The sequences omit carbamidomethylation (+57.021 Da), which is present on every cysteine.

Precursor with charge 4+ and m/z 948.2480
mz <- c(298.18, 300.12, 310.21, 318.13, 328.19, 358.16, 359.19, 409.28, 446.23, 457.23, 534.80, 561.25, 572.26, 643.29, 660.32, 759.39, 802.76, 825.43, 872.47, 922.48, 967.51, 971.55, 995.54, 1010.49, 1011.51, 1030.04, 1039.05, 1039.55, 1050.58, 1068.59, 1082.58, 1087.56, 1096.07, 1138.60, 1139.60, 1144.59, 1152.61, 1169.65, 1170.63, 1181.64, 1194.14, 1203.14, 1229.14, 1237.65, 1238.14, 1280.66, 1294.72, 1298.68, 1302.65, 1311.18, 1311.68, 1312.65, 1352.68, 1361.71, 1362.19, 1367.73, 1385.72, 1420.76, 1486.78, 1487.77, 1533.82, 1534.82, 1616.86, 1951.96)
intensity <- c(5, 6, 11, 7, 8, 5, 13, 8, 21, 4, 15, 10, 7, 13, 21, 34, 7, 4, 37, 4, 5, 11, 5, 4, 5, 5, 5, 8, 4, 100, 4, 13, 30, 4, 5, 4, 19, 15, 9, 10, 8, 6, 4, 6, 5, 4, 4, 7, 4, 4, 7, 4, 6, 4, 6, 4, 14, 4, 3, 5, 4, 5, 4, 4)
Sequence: DVIEDAKPTVILTQLEHSSNLTSETPVIVVDSPDK
Reliability: 98%
Close rivals: none found
Chemical formula: C165H273N41O60; Mass error: +1.5 ppm; Share of listed intensity explained: 87%; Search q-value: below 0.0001; Organism: Gibberella zeae; Observed mass: 3788.963 Da
Explained peaks: internal PTV = 298.18, internal DSP = 300.12, internal PVI = 310.21, internal TSE = 318.13, b3 = 328.19, internal IED = 358.16, y3 = 359.19, internal PVIV = 409.28, y4 = 446.23, b4 = 457.23, y10^2 = 534.80, y5 = 561.25, b5 = 572.26, b6 = 643.29, y6 = 660.32, y7 = 759.39, y8 = 872.47, y9 = 971.55, b18^2 = 995.54, b19-H2O^2 = 1030.04, b19^2 = 1039.05, b19^2 13C = 1039.55, y10-H2O = 1050.58, y10 = 1068.59, b20-NH3^2 = 1087.56, b20^2 = 1096.07, b32^3 = 1144.59, b21^2 = 1152.61, y11 = 1169.65, b11 = 1181.64, b22-H2O^2 = 1194.14, b22^2 = 1203.14, b23-H2O^2 = 1237.65, b23-NH3^2 = 1238.14, y12-H2O = 1280.66, b12 = 1294.72, y12 = 1298.68, b24-NH3^2 = 1302.65, b24^2 = 1311.18, b24^2 13C = 1311.68, b25-H2O^2 = 1352.68, b25^2 = 1361.71, y13-H2O = 1367.73, y13 = 1385.72, y14 = 1486.78, y14 13C = 1487.77

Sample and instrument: Sample organism: Fusarium graminearum. The protein sample was treated with trypsin for digestion. Data were collected on Q Exactive.